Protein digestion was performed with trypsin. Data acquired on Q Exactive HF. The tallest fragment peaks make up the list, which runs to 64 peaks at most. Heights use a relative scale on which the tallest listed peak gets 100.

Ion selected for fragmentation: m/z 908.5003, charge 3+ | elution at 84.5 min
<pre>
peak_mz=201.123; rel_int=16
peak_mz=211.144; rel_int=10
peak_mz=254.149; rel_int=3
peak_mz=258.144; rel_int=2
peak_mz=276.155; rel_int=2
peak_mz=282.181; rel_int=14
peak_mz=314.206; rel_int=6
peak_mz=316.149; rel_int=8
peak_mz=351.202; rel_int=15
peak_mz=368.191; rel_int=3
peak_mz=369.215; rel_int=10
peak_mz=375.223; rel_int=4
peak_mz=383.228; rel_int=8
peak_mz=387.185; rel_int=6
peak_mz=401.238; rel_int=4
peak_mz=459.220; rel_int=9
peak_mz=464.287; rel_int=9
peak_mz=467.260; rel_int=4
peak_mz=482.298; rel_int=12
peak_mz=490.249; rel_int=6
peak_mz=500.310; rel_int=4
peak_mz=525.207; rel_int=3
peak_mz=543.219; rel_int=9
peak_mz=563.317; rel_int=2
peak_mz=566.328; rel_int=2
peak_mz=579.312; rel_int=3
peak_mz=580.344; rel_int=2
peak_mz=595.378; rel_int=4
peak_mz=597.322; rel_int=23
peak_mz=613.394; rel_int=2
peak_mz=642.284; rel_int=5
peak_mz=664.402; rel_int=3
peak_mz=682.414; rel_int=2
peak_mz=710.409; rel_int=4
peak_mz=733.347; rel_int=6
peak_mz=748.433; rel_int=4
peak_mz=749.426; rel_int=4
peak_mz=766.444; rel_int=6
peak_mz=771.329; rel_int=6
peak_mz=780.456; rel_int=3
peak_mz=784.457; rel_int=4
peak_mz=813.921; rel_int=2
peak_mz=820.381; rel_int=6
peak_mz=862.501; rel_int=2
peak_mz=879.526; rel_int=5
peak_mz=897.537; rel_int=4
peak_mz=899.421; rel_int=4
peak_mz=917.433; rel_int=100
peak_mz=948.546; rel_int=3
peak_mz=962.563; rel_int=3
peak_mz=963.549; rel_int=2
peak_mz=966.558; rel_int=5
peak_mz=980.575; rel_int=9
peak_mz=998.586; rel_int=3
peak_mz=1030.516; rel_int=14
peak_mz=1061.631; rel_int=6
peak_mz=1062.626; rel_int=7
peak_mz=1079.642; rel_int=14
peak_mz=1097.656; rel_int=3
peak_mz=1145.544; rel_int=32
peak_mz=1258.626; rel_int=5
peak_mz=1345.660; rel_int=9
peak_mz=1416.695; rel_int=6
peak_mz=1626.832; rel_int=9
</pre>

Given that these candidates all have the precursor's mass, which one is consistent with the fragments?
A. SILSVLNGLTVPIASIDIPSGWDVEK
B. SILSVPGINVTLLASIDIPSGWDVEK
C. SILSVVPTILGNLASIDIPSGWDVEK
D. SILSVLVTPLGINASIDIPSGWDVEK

It's A: SILSVLNGLTVPIASIDIPSGWDVEK. Counting the matched b and y ions gives 23 for A, 17 for B, 16 for C and 17 for D.

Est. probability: 99%
Ion assignments: 917.433 = y8, 1145.544 = y10, 597.322 = internal-PIASID, 201.123 = b2, 1030.516 = y9, 282.181 = internal-PIA, 1079.642 = b11-H2O, 482.298 = b5-H2O, 369.215 = internal-PIAS, 211.144 = internal-PI, 1345.660 = y12, 459.220 = y8 2+, 543.219 = internal-PSGWD, 1626.832 = y15, 980.575 = b10-H2O, 316.149 = internal-SID, 383.228 = b4-H2O, 387.185 = internal-ASID, 490.249 = y4, 1416.695 = y13, 820.381 = y7, 314.206 = b3, 766.444 = b8-H2O, 733.347 = y6, 879.526 = b9-H2O, 642.284 = internal-PSGWDV, 1258.626 = y11, 899.421 = y8-H2O, 710.409 = b7-NH3, 401.238 = b4, 784.457 = b8, 375.223 = y3, 897.537 = b9, 595.378 = b6-H2O, 500.310 = b5, 1097.656 = b11, 998.586 = b10, 813.921 = y15 2+, 613.394 = b6, 276.155 = y2, 258.144 = y2-H2O